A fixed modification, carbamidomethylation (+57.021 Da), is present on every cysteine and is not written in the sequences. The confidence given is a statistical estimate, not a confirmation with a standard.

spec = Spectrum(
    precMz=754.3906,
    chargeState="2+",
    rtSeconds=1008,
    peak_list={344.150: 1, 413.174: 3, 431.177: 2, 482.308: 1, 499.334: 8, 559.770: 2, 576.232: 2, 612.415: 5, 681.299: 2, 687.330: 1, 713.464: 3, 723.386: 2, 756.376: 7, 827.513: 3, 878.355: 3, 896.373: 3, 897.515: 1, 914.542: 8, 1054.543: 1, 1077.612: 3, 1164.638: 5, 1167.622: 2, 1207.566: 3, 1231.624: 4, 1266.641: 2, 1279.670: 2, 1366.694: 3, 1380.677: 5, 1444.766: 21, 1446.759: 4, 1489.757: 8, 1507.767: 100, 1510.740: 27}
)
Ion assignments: 499.33 y4 | 612.42 y5 | 713.46 y6 | 827.51 y7 | 914.54 y8 | 1077.61 y9 | 1164.64 y10 | 1279.67 y11 | 1366.69 y12 | 344.15 b3 | 431.18 b4 | 896.37 b8 | 482.31 y4-NH3 | 897.52 y8-NH3 | 413.17 b4-H2O | 576.23 b5-H2O | 878.36 b8-H2O | 1507.77 prec
Call: [Formyl]-LSDSYSNTLPVRK
Assignment confidence: fairly confident, 90%
Also possible: nothing close
Elemental formula: C65H106N18O23
Calculated monoisotopic mass: 1506.7678 Da
Error: -0.8 ppm
Bond coverage: 9 of 12
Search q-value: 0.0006
Source protein: BAR/IMD domain-containing adapter protein 2 (Baiap2, Q8BKX1)
Protein's organism: Mus musculus
Precursor neutral mass: 1506.767 Da
Stretches of unproven order: P10-K13

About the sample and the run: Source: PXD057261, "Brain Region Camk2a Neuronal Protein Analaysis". Organism: Mus musculus. Recorded for this sample: extract: BONCAT-labelled protein enrichment (DBCO beads). The digestion used trypsin. Instrument = timsTOF Pro.